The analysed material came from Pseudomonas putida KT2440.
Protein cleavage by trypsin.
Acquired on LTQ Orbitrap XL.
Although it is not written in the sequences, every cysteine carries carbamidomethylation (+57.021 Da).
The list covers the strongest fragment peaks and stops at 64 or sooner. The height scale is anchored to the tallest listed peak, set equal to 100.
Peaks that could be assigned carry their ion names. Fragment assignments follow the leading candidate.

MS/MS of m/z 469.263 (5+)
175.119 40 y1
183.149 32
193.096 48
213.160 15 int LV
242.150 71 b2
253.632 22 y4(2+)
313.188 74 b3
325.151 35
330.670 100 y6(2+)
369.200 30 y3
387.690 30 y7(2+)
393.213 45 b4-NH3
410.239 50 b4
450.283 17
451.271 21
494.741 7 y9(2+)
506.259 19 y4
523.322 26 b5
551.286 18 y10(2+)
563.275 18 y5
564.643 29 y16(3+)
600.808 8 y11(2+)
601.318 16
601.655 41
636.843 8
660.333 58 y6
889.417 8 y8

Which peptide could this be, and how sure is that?
  LQAPLQGLAHLVLVDNPGHHGR 0.99